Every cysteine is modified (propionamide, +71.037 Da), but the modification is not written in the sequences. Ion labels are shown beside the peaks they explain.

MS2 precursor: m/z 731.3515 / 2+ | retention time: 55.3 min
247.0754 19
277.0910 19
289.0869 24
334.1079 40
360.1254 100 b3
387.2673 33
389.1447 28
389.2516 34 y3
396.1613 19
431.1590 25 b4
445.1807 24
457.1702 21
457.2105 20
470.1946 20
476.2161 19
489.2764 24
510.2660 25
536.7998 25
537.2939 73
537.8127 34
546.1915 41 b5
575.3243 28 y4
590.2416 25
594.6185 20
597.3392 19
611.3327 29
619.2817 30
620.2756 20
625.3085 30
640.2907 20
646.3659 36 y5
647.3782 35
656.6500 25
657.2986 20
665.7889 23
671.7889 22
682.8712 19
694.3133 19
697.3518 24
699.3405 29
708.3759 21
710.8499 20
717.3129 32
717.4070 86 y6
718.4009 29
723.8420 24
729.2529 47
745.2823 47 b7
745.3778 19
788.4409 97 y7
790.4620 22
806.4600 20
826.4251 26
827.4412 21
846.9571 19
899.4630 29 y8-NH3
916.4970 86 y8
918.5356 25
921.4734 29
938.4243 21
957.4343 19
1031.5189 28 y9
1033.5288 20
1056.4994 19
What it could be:
1. [Formyl]-AEMADQAAAWLTR - 90%
Theoretical neutral mass: 1460.6718 Da
Share of listed intensity explained: 33%
Backbone bonds with an ion: 8 of 12
Organism: Homo sapiens
Measured neutral mass: 1460.688 Da
Order taken from the database: A1-M3, L11-R13

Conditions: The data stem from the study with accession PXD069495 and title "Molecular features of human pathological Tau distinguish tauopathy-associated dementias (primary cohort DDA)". The material is from Homo sapiens. The sample: material: cerebral cortex; clinical group: Alzheimer disease; extract: sarkosyl-insoluble fraction. The protease used was trypsin. These spectra were measured on timsTOF Pro.